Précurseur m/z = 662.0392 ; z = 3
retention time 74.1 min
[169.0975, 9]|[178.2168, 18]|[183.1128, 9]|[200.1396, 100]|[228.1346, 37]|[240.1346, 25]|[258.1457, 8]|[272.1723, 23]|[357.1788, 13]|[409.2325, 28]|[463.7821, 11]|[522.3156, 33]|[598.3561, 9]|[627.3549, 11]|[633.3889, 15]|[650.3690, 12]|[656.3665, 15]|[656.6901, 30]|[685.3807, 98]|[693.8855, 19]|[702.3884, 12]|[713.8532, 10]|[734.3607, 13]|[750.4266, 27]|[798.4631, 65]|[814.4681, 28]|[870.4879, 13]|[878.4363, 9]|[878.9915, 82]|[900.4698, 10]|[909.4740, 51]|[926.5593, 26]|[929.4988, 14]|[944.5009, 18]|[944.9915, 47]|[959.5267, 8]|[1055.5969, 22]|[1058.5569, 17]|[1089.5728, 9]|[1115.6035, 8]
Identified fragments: {"272.1723": "y(2)", "409.2325": "y(3)", "522.3156": "y(4)", "798.4631": "y(6)", "926.5593": "y(7)", "463.7821": "y(7) 2+", "1055.5969": "y(8)", "693.8855": "y(11) 2+", "750.4266": "y(12) 2+", "814.4681": "y(13) 2+", "878.9915": "y(14) 2+", "228.1346": "b(2)", "357.1788": "b(3)", "598.3561": "b(5)", "685.3807": "b(6)", "929.4988": "b(8)", "1058.5569": "b(9)", "650.3690": "b(11) 2+", "870.4879": "y(14)-NH3 2+", "200.1396": "a(2)", "656.3665": "parent-NH3 3+", "240.1346": "internal EK-H2O", "258.1457": "internal EK"}
Call: NIEKISMLEKIYIHPR
Est. probability: 0.99
Calculated mass: 1983.0976 Da | Precursor mass error: -0.9 ppm | Matched intensity: 72% | Bond coverage: 12 of 15 | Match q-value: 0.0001 | Precursor neutral mass: 1983.096 Da

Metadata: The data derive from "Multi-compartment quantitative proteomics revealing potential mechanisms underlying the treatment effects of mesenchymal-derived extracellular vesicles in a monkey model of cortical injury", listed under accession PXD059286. Sample origin: Macaca mulatta. Sample conditions: material: depleted plasma; health: cortical injury of primary motor cortex; time: 14 days after injury (before second infusion). Cleaved with trypsin. Fragmentation was carried out by HCD, with Orbitrap Fusion Lumos as the instrument.